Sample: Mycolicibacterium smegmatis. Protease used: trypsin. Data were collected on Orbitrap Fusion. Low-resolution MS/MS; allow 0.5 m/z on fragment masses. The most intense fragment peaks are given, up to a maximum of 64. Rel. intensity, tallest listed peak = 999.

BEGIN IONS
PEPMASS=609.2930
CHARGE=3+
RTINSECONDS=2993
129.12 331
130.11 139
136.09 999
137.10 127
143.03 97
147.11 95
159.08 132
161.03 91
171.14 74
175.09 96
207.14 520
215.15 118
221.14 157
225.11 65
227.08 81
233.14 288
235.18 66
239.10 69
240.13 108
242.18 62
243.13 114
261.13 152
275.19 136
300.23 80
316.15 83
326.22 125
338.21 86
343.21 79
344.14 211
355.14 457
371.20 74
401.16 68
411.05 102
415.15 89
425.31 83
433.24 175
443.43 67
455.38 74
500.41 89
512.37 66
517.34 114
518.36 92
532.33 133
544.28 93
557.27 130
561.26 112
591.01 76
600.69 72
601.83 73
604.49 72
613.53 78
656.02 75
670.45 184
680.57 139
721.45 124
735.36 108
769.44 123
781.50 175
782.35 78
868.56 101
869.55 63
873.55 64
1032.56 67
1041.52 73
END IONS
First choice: AYPYEGNYSTYLEKK
Confidence: 99%
PTMs: none; Formula: C85H120N18O27; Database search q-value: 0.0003; Protein: Energy-dependent translational throttle protein EttA (ettA, I7FI28); Taxon: Mycolicibacterium smegmatis
Matched peaks:
- 129.12: y1-H2O
- 136.09: immonium Y
- 147.11: y1
- 207.14: a2
- 235.18: b2
- 275.19: y2
- 500.41: y4-NH3
- 517.34: y4
- 601.83: y10^2
- 680.57: y5
- 781.50: y6
- 782.35: y6+i
- 868.56: y7
- 869.55: y7+i